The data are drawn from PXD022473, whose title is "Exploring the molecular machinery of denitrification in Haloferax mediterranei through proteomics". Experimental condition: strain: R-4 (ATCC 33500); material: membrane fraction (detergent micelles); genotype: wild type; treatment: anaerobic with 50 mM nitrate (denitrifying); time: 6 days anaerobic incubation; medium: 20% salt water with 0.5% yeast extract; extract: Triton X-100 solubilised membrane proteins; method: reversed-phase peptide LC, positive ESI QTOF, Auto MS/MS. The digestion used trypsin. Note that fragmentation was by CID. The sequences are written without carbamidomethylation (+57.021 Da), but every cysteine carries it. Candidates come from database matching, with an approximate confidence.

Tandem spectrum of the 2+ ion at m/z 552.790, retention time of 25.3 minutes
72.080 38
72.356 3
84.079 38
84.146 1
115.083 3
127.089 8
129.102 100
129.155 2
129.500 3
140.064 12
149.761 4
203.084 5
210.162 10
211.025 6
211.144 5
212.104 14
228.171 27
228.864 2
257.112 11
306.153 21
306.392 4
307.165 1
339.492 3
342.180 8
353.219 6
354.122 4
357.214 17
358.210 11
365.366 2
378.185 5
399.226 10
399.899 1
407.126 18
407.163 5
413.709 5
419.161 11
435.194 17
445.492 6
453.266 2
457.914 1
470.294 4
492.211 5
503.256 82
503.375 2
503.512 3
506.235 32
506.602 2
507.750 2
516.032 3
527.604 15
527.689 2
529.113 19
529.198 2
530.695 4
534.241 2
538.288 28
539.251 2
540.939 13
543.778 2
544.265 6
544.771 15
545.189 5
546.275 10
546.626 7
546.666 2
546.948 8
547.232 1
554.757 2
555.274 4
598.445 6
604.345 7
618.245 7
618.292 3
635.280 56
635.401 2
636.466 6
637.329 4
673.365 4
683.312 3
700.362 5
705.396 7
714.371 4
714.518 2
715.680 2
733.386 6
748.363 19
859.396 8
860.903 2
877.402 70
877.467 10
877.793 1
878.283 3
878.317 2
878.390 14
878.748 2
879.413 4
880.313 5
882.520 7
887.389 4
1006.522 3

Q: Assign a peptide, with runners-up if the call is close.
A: VKEIEAEMR
Posterior probability: 99%
Other possibilities: none in contention

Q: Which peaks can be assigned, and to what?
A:
306.153: y2
435.194: y3
506.235: y4
635.280: y5
748.363: y6
877.402: y7
503.256: y8(2+)
228.171: b2
357.214: b3
470.294: b4
618.245: y5-NH3
859.396: y7-H2O
210.162: b2-H2O
211.144: b2-NH3
453.266: b4-NH3
543.778: p-H2O(2+)
544.265: p-NH3(2+)
72.080: immonium V
84.079: immonium K-NH3

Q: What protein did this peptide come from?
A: Large ribosomal subunit protein eL43 (rpl37AR, I3R290), residues 27 to 35.

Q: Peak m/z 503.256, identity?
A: The ion at m/z 503.256 is y8(2+), corresponding to the last 8 residues (KEIEAEMR), charge 2+.